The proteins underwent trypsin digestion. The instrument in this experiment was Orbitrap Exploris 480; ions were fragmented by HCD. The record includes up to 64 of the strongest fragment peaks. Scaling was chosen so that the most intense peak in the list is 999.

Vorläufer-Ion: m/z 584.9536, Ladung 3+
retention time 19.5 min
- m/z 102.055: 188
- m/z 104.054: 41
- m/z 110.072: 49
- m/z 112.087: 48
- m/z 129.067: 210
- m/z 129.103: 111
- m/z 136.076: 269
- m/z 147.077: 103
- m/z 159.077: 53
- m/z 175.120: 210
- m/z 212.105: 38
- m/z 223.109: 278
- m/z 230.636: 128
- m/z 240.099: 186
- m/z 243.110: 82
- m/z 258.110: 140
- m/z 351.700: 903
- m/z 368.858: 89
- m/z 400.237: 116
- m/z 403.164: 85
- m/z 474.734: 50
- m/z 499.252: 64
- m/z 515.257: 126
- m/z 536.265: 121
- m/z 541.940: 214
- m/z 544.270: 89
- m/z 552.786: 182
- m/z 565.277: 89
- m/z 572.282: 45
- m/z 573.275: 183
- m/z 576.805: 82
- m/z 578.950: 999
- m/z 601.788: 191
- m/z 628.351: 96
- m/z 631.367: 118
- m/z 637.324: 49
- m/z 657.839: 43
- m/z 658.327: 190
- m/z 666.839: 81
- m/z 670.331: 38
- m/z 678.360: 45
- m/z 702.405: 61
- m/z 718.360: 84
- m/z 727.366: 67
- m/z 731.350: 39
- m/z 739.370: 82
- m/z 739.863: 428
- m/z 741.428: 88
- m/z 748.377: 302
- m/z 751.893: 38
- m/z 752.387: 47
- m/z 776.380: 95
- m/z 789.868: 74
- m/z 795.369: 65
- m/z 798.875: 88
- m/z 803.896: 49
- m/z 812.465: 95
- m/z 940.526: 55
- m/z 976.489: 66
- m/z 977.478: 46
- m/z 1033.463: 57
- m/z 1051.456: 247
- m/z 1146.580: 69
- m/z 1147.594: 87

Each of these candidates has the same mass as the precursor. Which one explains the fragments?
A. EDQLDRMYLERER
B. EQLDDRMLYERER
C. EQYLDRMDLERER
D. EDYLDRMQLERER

Result: C, EQYLDRMDLERER.

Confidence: 99%
Peaks accounted for: y1 at 175.120; y3(2+) at 230.636; y5(2+) at 351.700; y7(2+) at 474.734; y8(2+) at 552.786; y10(2+) at 666.839; y11(2+) at 748.377; y11(3+) at 499.252; y12(3+) at 541.940; b2 at 258.110; b8 at 1051.456; b12(2+) at 789.868; y4-NH3 at 572.282; y8-NH3(2+) at 544.270; y9-NH3(2+) at 601.788; y10-H2O(2+) at 657.839; y10-NH3(2+) at 658.327; y11-H2O(2+) at 739.370; y11-NH3(2+) at 739.863; y12-NH3(2+) at 803.896; b2-H2O at 240.099; b3-H2O at 403.164; a1 at 102.055; parent-H2O(3+) at 578.950; imm. M at 104.054; imm. R-NH3 at 112.087; imm. Y at 136.076